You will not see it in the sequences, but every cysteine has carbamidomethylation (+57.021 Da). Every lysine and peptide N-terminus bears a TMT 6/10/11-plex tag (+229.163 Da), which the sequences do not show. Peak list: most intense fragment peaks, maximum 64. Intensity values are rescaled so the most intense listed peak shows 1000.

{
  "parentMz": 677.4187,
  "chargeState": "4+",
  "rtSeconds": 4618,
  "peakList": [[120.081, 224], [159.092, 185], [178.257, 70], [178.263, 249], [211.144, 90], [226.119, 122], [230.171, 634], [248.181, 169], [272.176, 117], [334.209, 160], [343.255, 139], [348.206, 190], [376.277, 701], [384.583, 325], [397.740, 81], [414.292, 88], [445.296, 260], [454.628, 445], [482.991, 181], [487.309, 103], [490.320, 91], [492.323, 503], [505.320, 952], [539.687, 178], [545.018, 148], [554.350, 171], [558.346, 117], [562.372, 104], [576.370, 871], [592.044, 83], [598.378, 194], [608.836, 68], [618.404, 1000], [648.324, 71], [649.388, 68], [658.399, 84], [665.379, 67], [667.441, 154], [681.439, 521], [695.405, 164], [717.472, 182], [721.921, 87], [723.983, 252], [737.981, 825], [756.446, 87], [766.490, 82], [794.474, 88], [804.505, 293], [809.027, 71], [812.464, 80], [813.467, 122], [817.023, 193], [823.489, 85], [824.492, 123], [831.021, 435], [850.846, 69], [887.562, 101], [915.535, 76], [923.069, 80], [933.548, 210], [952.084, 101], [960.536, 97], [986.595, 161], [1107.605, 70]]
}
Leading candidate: LNTHVKPLIWIESVIEK
Match confidence: 0.99
Elemental formula: C119[13C]12H215N26[15N]3O31
Calculated monoisotopic mass: 2705.6452 Da
Bond coverage: 14 of 16
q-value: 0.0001
Observed mass: 2705.646 Da
Order taken from the database: N2-T3, P7-L8
Annotated peaks: 159.092 -> imm W, 211.144 -> PL internal, 230.171 -> whole tag, 343.255 -> b1, 348.206 -> b4^2, 376.277 -> y1, 384.583 -> b6^3, 397.740 -> b5^2, 454.628 -> b8^3, 487.309 -> y2-H2O, 492.323 -> b9^3, 505.320 -> y2, 554.350 -> b10^3, 558.346 -> b3, 576.370 -> b6^2, 592.044 -> b11^3, 618.404 -> y3, 681.439 -> b8^2, 695.405 -> b4, 717.472 -> y4, 737.981 -> b9^2, 794.474 -> b5, 804.505 -> y5, 831.021 -> b10^2, 887.562 -> b11^2, 915.535 -> y6-H2O, 933.548 -> y6, 952.084 -> b12^2, 986.595 -> b13-H2O^2

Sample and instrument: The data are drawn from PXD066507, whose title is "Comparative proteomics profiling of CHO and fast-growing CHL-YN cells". The sample material stems from Cricetulus griseus. The sample: tmt channels: CHO-K1-IgG cells, CHL-YN-IgG cells, lung tissue (triplicates); fraction: 24. The digest was prepared with trypsin. Acquired on Orbitrap Fusion Lumos with HCD.